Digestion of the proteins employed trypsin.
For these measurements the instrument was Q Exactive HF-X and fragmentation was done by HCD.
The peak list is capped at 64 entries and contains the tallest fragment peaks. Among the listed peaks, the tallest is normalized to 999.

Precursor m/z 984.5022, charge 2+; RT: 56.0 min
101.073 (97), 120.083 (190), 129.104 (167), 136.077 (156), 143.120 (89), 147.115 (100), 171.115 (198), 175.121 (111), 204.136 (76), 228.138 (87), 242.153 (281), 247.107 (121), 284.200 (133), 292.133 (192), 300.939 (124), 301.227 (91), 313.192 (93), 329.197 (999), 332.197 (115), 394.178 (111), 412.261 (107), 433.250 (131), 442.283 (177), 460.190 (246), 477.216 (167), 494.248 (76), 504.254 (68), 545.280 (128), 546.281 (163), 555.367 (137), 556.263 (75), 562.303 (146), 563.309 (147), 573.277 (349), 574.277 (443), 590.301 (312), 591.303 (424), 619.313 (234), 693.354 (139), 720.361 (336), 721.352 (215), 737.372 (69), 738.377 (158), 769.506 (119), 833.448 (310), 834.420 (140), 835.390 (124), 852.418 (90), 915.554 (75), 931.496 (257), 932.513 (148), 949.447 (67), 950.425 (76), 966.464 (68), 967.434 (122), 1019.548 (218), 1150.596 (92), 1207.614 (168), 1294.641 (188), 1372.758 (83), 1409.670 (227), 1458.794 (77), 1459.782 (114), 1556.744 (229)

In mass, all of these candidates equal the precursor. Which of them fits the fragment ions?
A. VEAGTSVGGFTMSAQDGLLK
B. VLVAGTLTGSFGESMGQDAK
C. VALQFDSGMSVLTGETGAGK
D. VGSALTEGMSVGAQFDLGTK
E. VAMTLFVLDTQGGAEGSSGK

VALQFDSGMSVLTGETGAGK (C). b and y ions matched in the spectrum: 1 for A, 1 for B, 17 for C, 1 for D and 3 for E.

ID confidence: 99%
Peak identities:
  101.07 immonium Q
  120.08 immonium F
  129.10 y1-H2O
  143.12 a2
  147.12 y1
  171.12 b2
  204.14 y2
  284.20 b3
  313.19 internal ALQ
  332.20 y4
  412.26 b4
  433.25 y5
  504.25 internal LQFD
  619.31 y7
  720.36 y8
  833.45 y9
  932.51 y10
  949.45 b9
  1019.55 y11
  1150.60 y12
  1207.61 y13
  1294.64 y14
  1409.67 y15
  1556.74 y16